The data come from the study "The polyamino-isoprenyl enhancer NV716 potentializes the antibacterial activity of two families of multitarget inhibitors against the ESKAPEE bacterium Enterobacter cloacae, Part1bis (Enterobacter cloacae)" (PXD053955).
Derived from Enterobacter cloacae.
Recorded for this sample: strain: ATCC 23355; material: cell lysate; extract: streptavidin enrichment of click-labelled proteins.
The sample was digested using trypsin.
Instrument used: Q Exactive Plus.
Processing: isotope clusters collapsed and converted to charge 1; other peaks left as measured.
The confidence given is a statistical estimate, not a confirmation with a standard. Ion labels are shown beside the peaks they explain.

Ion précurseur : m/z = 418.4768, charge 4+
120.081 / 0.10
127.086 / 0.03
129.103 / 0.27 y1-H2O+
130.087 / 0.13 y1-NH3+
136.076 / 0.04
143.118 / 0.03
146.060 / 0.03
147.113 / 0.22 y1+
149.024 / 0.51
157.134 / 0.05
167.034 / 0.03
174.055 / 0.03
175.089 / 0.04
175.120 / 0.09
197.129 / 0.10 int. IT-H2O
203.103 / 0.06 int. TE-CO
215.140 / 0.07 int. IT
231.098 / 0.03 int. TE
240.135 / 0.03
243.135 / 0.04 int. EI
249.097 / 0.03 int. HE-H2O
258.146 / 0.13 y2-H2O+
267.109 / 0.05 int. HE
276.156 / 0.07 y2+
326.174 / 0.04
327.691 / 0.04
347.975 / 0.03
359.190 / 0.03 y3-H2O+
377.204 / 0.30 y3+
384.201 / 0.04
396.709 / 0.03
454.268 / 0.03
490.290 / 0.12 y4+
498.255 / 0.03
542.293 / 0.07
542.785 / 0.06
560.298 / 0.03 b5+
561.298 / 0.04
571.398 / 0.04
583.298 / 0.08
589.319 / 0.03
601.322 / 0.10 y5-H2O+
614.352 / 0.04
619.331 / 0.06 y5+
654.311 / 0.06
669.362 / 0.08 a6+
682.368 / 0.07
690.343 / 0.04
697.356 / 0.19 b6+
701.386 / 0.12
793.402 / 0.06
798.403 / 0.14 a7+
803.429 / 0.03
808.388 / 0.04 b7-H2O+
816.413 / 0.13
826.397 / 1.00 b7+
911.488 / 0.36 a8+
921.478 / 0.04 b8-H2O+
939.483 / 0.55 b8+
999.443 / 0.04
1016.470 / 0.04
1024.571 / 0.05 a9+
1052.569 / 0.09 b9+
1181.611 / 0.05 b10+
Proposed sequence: ATHHIHEIIEITEK [0.99]
Theoretical neutral mass: 1669.8788 Da
Matched intensity: 67%
Bonds covered: 9 of 13
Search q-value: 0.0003
From protein: Cysteine--tRNA ligase (cysS, A0A421ILF2)
Position in protein: 114-127
Species: Enterobacter cloacae